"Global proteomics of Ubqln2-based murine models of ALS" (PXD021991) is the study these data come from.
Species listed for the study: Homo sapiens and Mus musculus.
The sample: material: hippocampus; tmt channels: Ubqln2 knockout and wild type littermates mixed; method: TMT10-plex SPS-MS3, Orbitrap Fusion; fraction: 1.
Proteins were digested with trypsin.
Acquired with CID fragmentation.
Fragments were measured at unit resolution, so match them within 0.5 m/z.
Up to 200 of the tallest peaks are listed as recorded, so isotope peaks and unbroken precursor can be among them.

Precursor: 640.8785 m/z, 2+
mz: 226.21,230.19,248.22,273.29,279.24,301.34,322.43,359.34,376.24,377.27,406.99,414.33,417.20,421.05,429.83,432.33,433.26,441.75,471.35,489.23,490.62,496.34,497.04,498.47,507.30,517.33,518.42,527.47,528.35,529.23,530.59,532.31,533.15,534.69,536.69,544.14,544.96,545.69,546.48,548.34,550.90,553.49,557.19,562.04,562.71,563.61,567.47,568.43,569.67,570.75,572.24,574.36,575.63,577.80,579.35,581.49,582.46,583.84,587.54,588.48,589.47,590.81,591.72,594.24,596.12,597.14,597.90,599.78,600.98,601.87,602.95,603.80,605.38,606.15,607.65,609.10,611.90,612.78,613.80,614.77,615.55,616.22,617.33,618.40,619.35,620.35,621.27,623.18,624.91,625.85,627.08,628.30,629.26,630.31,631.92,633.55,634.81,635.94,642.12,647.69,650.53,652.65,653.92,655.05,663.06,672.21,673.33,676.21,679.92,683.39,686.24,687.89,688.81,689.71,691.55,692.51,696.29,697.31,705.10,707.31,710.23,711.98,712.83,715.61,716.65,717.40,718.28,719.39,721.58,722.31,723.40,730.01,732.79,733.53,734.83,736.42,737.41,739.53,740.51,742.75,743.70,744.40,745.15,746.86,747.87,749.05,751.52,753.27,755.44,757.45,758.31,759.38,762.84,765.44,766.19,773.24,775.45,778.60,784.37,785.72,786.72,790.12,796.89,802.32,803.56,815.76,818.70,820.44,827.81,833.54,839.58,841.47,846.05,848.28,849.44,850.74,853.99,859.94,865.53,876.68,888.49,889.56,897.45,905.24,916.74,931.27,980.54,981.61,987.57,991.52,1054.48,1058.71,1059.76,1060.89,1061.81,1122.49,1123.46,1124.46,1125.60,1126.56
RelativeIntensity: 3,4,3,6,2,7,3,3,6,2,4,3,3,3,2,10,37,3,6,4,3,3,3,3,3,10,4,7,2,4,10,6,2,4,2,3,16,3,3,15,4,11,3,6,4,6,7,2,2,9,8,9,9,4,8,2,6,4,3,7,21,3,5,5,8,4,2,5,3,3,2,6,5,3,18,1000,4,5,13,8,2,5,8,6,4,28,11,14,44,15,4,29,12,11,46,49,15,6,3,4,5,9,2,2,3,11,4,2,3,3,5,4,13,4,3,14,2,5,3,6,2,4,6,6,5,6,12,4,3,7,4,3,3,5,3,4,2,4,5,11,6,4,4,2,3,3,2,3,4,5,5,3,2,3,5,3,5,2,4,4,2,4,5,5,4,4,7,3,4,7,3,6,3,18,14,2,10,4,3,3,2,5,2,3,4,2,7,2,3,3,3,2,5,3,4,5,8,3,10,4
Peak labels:
433.26	y2 +GK[TMT6plex]
589.47	y4 +GV
631.92	parent-H2O²⁺
Candidate: [TMT6plex]-AMLM[Oxidation]GVGK[TMT6plex]
Match confidence: 0.90
Elemental formula: C50[13C]8H103N11[15N]2O14S2
Theoretical neutral mass: 1279.7398 Da
Intensity explained: 5%
Bond coverage: 2 of 7
Observed mass: 1279.742 Da